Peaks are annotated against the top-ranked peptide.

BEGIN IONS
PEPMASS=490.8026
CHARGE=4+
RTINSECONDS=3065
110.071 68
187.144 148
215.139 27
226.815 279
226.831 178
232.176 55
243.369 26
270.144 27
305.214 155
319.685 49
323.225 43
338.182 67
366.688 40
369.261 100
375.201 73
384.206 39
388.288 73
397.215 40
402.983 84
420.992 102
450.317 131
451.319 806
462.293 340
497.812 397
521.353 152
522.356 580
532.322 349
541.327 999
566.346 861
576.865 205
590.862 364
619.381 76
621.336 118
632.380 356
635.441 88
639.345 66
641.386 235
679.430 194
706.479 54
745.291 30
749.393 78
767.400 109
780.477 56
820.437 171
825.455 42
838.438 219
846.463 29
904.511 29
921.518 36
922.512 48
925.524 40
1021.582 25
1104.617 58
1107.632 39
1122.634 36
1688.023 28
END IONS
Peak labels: y1 = 451.319, y2 = 566.346, y3 = 679.430, y4 = 780.477, b1^2 = 369.261, b3^2 = 462.293, b4^2 = 497.812, b5^2 = 541.327, b6^2 = 590.862, b7^2 = 641.386, b5-18^2 = 532.322, b7-18^2 = 632.380, int TI-28 = 187.144, int TI = 215.139, intact tag = 305.214
Interpretation: [TMTpro]-K[TMTpro]GEASVTIDK[TMTpro]
Estimated confidence: firm
Modifications: a TMTpro tag on the N-terminus, a TMTpro tag on K1 and a TMTpro tag on K10
Monoisotopic mass: 1959.1822 Da
Error: -0.5 ppm
Share of listed intensity explained: 59%
Precursor neutral mass: 1959.181 Da
Residues whose order the peaks leave open: G2-E3

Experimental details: The protease used was trypsin. The peptides were measured on Orbitrap Fusion Lumos.